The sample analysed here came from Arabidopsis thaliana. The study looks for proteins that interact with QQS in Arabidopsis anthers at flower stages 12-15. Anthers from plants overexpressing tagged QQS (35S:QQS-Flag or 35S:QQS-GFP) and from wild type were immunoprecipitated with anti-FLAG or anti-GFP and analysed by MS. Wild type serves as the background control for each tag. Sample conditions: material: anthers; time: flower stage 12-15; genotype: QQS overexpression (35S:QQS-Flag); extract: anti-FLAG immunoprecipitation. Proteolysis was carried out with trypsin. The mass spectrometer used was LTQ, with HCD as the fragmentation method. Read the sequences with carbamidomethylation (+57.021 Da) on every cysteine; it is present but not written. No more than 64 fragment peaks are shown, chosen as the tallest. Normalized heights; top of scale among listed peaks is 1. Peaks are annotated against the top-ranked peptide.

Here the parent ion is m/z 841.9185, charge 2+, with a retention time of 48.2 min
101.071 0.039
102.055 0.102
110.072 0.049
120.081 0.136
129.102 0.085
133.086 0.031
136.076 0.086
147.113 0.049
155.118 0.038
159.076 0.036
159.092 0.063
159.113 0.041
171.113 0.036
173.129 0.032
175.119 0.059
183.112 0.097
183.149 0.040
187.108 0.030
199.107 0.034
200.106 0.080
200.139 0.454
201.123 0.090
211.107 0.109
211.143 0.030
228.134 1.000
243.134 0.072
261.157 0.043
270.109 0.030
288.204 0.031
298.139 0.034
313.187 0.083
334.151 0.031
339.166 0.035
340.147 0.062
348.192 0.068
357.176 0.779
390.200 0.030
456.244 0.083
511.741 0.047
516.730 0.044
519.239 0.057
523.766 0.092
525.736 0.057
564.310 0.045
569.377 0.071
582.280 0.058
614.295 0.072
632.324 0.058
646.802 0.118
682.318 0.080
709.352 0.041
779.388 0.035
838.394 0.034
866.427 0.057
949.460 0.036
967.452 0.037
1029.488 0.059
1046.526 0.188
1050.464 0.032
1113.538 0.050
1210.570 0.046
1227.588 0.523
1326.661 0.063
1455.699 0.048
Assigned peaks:
| m/z | ion |
|---|---|
| 147.113 | y1 +K |
| 261.157 | y2 +N |
| 390.200 | y3 +E |
| 519.239 | y4 +E |
| 632.324 | y5 +L |
| 779.388 | y6 +F |
| 866.427 | y7 +S |
| 1029.488 | y8 +Y |
| 1227.588 | y10 +PT |
| 614.295 | y10²⁺ |
| 1326.661 | y11 +V |
| 1455.699 | y12 +E |
| 228.134 | b2 +NL |
| 357.176 | b3 +E |
| 456.244 | b4 +V |
| 129.102 | y1-H2O |
| 1210.570 | y10-NH3 |
| 211.107 | b2-NH3 |
| 339.166 | b3-H2O |
| 340.147 | b3-NH3 |
| 200.139 | a2 |
| 171.113 | int. PT-CO |
| 199.107 | int. PT |
| 243.134 | int. LE |
| 348.192 | int. SFL |
| 709.352 | int. PTYSFL |
| 102.055 | imm(E) |
| 120.081 | imm(F) |
| 136.076 | imm(Y) |
Likeliest peptide: NLEVPTYSFLEENK - 99%
Chemical formula: C76H115N17O26; Calculated mass: 1681.8199 Da; Bonds covered: 11 of 13; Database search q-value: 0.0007; Termini: one end was not made by the enzyme; Residues whose order the peaks leave open: N1-L2, P5-T6